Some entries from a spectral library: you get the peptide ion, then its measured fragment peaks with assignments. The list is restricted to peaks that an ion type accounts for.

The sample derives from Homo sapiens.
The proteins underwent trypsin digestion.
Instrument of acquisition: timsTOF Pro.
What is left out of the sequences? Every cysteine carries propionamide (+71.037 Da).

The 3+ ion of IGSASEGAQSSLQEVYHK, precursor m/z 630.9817
258.108 11 internal-QE
284.173 26 y2
344.158 15 internal-GAQS
398.205 12 b5-18
447.238 63 y3
502.257 12 y8(2+)
529.239 12 internal-EVYH
546.304 50 y4
601.298 33 y10-17(2+)
609.813 13 y10(2+)
645.334 11 y11(2+)
655.312 11 b8-18
673.311 20 b8
673.843 44 y12(2+)
675.347 90 y5
738.362 12 y13(2+)
773.364 13 y14-17(2+)
781.873 23 y14(2+)
782.374 30 y14(2+) M+1
785.390 11 y6-18
786.379 48 y6-17
803.402 100 y6
817.394 19 y15(2+)
817.896 29 y15(2+) M+1
860.912 21 y16(2+)
880.917 16 y17-17(2+)
889.424 32 y17(2+)
889.923 48 y17(2+) M+1
916.490 56 y7
957.418 12 b11-18
958.426 35 b11-17
1003.518 63 y8
1090.552 87 y9
1218.603 50 y10
1346.657 33 y12
ID confidence: 0.99

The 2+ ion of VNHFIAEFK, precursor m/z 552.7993
252.110 14 internal-NH
257.141 11 internal-HF-28
261.161 9 internal-FI
285.137 19 internal-HF
294.182 56 y2
314.173 10 internal-IAE
332.199 9 internal-FIA
333.168 11 b3-18
334.153 28 b3-17
351.179 57 b3
398.219 15 internal-HFI
399.180 24 internal-NHF
405.215 29 y3-18
423.226 22 y3
446.243 43 y7(2+)
461.243 20 internal-FIAE
469.259 17 internal-HFIA
470.253 21 a4
477.230 12 y4-17
481.220 35 b4-17
494.261 51 y4
494.750 9 y8-17(2+)
498.248 43 b4
503.264 25 y8(2+)
512.262 13 internal-NHFI
544.285 20 precursor-17(2+)
583.336 9 a5
594.304 16 b5-17
607.346 55 y5
611.329 27 b5
665.343 18 b6-17
682.367 28 b6
754.415 100 y6
794.383 18 b7-17
811.409 30 b7
891.473 40 y7
1005.511 12 y8
ID confidence: 0.99

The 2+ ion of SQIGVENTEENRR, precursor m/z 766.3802
216.098 21 b2
314.195 11 y2-17
386.204 38 b4
445.264 52 y3
451.205 15 y7-17(2+)
459.726 39 y7(2+)
467.264 13 b5-18
468.245 14 b5-17
557.276 13 y4-17
574.308 45 y4
602.292 41 y10(2+)
614.315 43 b6
650.327 16 y11-17(2+)
658.831 36 y11(2+)
686.325 16 y5-17
714.345 15 y12-17(2+)
757.373 73 precursor-18(2+)
757.868 84 precursor-17(2+)
758.368 100 precursor-17(2+) M+1
901.421 39 y7-17
918.447 19 y7
1030.450 88 y8-17
1047.482 31 y8
1087.503 12 b10
1146.550 10 y9
1186.541 60 y10-17
1203.573 16 y10
1357.625 35 b12
ID confidence: 0.99

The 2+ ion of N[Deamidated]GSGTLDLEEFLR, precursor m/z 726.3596
288.206 5 y2
299.102 3 b4-18
317.110 5 b4
387.189 4 internal-GTLD
390.165 3 a5
400.148 39 b5-18
418.157 3 b5
418.251 7 y3-17
435.274 12 y3
487.206 5 internal-DLEE
513.232 24 b6-18
564.315 32 y4
587.806 6 y10-18(2+)
628.257 12 b7-18
631.331 4 y11-18(2+)
631.828 4 y11-18(2+) M+1
646.270 5 b7
659.836 4 y12-18(2+)
693.360 67 y5
717.353 8 precursor-18(2+)
717.849 8 precursor-17(2+)
741.336 3 b8-18
806.441 64 y6
903.466 5 y7-18
921.467 100 y7
1034.551 73 y8
1135.602 19 y9
1192.617 17 y10
ID confidence: 0.99